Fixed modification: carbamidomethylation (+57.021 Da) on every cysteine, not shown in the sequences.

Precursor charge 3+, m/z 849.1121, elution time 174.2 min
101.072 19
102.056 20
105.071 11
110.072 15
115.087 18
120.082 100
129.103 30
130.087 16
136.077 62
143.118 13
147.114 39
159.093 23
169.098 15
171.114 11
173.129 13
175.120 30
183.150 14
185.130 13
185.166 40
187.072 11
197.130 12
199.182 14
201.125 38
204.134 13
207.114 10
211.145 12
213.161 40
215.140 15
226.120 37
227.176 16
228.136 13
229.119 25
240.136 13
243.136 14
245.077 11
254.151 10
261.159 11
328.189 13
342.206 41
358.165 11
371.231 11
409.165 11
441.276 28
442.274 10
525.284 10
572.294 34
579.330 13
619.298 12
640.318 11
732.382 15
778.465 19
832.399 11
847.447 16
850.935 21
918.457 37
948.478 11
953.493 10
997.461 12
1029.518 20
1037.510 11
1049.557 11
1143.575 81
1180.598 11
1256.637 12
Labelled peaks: 147.114 = y(1), 619.298 = y(5), 732.382 = y(6), 918.457 = y(7), 1143.575 = y(9), 572.294 = y(9)^2, 213.161 = b(2), 342.206 = b(3), 441.276 = b(4), 129.103 = y(1)-H2O, 130.087 = y(1)-NH3, 185.166 = a(2), 328.189 = internal VEV, 358.165 = internal LDE, 371.231 = internal SGLL, 525.284 = internal LPQW, 640.318 = internal PQWLD, 101.072 = imm(Q), 102.056 = imm(E), 120.082 = imm(F), 159.093 = imm(W)
Call: IVEVIFDESSGLLPQWLDELDK [90%]
Formula: C117H181N25O38
Backbone bonds with an ion: 8 of 21
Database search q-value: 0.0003
Organism: Candida albicans
Measured neutral mass: 2544.314 Da

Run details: Taxonomy: Candida albicans. Sample conditions: material: isolated mitochondria; extract: FASP trypsin digest. Digestion protease: trypsin. Instrument = LTQ Orbitrap Elite; fragmentation = HCD.